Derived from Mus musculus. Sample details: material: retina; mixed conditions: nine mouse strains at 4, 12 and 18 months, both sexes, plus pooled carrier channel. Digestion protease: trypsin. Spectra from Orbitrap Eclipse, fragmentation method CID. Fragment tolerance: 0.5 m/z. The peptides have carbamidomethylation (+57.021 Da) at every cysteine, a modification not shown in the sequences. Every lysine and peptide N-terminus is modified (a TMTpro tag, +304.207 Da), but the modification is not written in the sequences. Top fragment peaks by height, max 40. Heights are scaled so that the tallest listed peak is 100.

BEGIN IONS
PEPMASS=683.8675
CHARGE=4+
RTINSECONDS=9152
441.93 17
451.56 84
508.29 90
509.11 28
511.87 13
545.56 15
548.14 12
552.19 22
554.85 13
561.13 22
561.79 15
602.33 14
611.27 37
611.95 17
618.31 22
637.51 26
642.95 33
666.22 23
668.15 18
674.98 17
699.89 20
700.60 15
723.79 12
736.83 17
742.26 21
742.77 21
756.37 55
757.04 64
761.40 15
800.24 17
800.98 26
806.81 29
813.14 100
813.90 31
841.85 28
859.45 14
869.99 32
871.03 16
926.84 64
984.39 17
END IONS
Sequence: FFPYYVYNIIGGLDEEGK
Conf.: high, 90%
PTMs: only the fixed ones
Chemical formula: C119[13C]14H192N22[15N]4O35
Monoisotopic mass: 2731.4395 Da
Mass error: +0.5 ppm
Intensity explained: 54%
Backbone bonds with an ion: 12 of 17
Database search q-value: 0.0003
Protein's organism: Mus musculus
Neutral mass: 2731.441 Da
Assignments: 451.56 (y1), 508.29 (y2), 509.11 (y2 iso1), 611.27 (y9²⁺), 637.51 (y3), 668.15 (y10²⁺), 756.37 (b9²⁺), 806.81 (y12²⁺), 813.14 (b10²⁺), 841.85 (b11²⁺), 859.45 (b4), 869.99 (b12²⁺), 926.84 (b13²⁺), 984.39 (b14²⁺)